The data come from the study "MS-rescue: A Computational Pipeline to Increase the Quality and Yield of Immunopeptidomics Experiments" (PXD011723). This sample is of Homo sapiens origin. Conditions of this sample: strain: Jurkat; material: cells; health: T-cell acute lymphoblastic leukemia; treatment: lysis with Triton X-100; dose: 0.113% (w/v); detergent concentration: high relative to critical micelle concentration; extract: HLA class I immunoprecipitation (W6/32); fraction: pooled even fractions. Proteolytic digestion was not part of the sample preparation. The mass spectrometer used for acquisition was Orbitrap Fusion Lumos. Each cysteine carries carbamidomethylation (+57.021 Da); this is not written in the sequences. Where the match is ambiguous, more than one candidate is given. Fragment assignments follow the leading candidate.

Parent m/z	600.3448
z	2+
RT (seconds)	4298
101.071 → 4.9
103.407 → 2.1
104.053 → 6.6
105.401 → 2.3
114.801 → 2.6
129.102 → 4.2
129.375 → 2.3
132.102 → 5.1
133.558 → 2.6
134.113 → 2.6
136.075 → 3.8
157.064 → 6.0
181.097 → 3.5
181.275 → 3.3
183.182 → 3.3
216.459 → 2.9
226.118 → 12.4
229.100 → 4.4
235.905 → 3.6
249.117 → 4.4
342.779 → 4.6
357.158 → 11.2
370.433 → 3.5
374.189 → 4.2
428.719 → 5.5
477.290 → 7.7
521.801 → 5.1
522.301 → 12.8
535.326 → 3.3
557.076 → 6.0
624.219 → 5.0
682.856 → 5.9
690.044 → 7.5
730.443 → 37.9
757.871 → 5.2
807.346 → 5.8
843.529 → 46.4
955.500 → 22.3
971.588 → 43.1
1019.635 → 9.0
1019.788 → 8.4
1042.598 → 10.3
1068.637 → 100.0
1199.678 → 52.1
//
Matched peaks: 101.071 [imm(Q)]; 104.053 [imm(M)]; 132.102 [y1+]; 226.118 [PQ internal]; 229.100 [b2+]; 357.158 [b3+]; 428.719 [b7++]; 477.290 [y8-H2O++]; 730.443 [y6+]; 843.529 [y7+]; 955.500 [b8+]; 971.588 [y8+]; 1068.637 [y9+]; 1199.678 [prec+]
Potential peptides:
  MPQIETRVIL [99%]
Precursor mass error: +0.6 ppm; Matched intensity: 71%; Backbone bonds with an ion: 7 of 9; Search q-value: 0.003; Taxon: Homo sapiens; Neutral mass: 1198.675 Da; Residues the ladder does not order: E5-R7